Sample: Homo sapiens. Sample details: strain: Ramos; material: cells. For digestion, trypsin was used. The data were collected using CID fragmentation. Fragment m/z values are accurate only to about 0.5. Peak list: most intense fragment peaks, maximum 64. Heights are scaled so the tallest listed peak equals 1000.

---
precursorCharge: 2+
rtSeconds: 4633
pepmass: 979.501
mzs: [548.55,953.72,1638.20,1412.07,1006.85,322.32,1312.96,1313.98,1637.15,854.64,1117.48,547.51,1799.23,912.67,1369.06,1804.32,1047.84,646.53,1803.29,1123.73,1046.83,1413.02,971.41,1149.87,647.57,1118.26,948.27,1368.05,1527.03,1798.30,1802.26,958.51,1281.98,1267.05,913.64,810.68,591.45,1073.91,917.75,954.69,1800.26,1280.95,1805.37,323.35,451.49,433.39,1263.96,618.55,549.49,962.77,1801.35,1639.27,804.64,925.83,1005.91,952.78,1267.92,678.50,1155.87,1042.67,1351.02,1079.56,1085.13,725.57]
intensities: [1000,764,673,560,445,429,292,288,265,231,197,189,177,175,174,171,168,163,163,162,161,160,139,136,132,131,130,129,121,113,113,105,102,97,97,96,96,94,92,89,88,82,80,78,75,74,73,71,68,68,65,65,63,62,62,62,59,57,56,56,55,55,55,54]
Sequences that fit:
1. [+304.2071]-QNVGTLESFSPGDFR (99%)
Modified residues: a TMTpro tag on the N-terminus
Molecular formula: C80[13C]7H133N21[15N]2O28
Calculated monoisotopic mass: 1956.9866 Da
Matched intensity: 34%
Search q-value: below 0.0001
Taxon: Homo sapiens
Observed mass: 1956.987 Da
Residues the ladder does not order: G4-T5, S8-F9, P11-D13, F14-R15
Explained peaks: y2 at 322.32, b1 at 433.39, b2 at 547.51, y5 at 591.45, a3 at 618.55, b3 at 646.53, y6 at 678.50, b5 at 804.64, y8 at 912.67, y8 iso1 at 913.64, b6 at 917.75, b7 at 1046.83, b9-NH3 at 1263.96, b9 at 1280.95, y12 at 1312.96, y12 iso1 at 1313.98, b10-NH3 at 1351.02, b10 at 1368.05, y13 at 1412.07, y13 iso1 at 1413.02, b13 at 1637.15